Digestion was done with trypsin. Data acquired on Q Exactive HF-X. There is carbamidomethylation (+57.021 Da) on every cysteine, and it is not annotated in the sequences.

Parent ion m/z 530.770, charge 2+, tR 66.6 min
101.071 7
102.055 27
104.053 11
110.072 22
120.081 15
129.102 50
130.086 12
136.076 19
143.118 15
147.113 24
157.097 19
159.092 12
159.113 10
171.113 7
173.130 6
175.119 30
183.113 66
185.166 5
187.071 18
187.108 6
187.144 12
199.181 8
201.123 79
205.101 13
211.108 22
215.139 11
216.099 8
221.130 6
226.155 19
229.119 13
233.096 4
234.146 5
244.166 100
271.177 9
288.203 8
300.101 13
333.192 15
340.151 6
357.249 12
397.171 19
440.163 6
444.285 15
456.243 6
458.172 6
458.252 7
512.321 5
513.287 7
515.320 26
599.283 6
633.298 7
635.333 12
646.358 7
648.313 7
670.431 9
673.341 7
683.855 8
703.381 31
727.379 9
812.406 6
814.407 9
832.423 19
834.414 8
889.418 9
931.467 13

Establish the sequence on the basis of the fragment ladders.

In neutral form, the 2+ precursor at m/z 530.770 has a mass of 1059.525 Da.

y series from the C-terminal end, starting value H2O + H+ (19.018):
y1 147.113: +128.095 = K
y2 244.166: +97.053 = P
y3 357.249: +113.083 = L/I
y4 444.285: +87.036 = S
y5 515.320: +71.035 = A
y6 646.358: +131.038 = M
y7 703.381: +57.023 = G
y8 832.423: +129.042 = E
Taking the last y ion from MH+ leaves 228.11 = tentatively D + L/I, or E + V, or M + P, order unknown

Putting the steps together: <gap 228.11>EGMASLPK. This is not a full sequence. Read L as L or I.

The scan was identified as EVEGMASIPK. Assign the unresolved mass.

228.11 Da is EV, whose residues add up to 228.111.
Calculated mass 1059.527 Da; observed 1059.525 Da.

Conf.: very high
Ions assigned:
244.166: y2+
201.123: a2+
129.102: y1-H2O+
703.381: y7+
102.055: a1+
515.320: y5+
147.113: y1+
211.108: b2-H2O+
832.423: y8+
397.171: b4-H2O+
226.155: y2-H2O+
187.071: internal-EG
444.285: y4+
229.119: b2+
130.086: y1-NH3+
357.249: y3+
104.053: imm M
814.407: y8-H2O+
646.358: y6+
340.151: b3-H2O+